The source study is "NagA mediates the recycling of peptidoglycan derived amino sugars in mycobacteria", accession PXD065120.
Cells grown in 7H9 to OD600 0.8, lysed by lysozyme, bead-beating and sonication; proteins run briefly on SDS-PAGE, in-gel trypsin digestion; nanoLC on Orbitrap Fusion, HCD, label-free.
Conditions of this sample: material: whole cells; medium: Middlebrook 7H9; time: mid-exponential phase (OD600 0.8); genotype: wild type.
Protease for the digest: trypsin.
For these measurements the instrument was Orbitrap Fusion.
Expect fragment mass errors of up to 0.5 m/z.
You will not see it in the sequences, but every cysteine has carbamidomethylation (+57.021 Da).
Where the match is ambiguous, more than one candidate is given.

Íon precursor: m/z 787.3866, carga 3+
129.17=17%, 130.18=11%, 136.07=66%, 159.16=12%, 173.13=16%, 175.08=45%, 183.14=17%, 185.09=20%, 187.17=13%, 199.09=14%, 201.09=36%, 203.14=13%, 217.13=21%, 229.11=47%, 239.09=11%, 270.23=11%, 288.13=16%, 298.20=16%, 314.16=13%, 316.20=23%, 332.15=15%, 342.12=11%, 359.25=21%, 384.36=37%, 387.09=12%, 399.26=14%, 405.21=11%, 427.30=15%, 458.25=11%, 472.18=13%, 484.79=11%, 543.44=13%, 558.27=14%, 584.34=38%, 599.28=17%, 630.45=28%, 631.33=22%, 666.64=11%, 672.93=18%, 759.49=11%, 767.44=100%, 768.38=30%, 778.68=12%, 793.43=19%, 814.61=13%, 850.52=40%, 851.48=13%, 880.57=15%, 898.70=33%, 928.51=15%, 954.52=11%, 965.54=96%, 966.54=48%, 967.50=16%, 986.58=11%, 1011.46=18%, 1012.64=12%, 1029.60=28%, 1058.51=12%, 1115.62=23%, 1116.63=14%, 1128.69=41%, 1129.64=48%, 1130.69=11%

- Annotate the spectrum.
  imm(Y) at 136.07, imm(W) at 159.16, y1 at 175.08, y7++ at 384.36, y3 at 427.30, b5 at 458.25, b11++ at 558.27, y5 at 599.28, y7 at 767.44, y7 isotope at 768.38, b8 at 814.61, y8 at 880.57, b10 at 986.58, y9 at 1011.46, y9 isotope at 1012.64, b11 at 1115.62

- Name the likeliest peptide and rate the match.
  KGSGQGWLTAEYAMLPAATHDR, probability 0.99

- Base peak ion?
  The ion y7 accounts for m/z 767.44: the last 7 residues (PAATHDR), charge 1+.

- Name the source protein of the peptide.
  Ribonuclease PH (rph, A0R1W8), residues 54 to 75.